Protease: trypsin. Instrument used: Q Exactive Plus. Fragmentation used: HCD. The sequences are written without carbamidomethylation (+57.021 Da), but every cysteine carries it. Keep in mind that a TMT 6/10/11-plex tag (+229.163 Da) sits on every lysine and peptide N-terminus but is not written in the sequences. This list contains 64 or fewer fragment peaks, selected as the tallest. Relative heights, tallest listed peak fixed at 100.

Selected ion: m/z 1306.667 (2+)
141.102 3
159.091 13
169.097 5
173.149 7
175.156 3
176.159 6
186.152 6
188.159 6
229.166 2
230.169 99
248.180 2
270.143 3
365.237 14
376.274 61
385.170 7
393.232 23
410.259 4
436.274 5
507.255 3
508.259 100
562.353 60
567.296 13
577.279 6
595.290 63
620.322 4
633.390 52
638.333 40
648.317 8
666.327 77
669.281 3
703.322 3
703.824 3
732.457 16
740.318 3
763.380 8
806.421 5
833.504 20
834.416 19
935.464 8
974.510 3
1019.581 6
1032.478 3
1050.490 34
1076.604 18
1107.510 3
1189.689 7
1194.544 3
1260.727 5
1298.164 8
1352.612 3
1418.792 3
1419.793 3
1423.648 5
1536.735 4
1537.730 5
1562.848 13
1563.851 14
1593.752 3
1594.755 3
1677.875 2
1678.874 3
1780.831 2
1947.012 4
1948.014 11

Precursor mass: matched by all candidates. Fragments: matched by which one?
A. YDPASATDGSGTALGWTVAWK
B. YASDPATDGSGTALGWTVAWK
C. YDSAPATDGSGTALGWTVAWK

C (YDSAPATDGSGTALGWTVAWK). b and y ions that find a matching peak: 24 for A, 25 for B and 27 for C.

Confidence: 0.99
Ions assigned:
  508.259 b2
  230.169 whole tag
  666.327 b4
  595.290 b3
  376.274 y1
  562.353 y2
  633.390 y3
  638.333 a4
  1050.490 b8
  393.232 b1
  833.504 y5
  834.416 b6
  1076.604 y7
  732.457 y4
  365.237 a1
  1563.851 y13 isotope
  159.091 W immonium
  567.296 a3
  1562.848 y13
  935.464 b7
  648.317 b4-18
  1298.164 prec-17^2
  763.380 b5
  385.170 internal PATD
  1189.689 y8
  577.279 b3-18
  1019.581 y6
  1537.730 b14 isotope
  169.097 internal AP
  806.421 a6
  1423.648 b13
  1260.727 y9
  1947.012 y17
  1536.735 b14
  1194.544 b10
  270.143 internal PAT
  1594.755 b15 isotope
  1107.510 b9
  1678.874 y14 isotope
  1419.793 y11 isotope
  1352.612 b12
  1593.752 b15
  141.102 internal AP-28
  1032.478 b8-18
  1418.792 y11
  1677.875 y14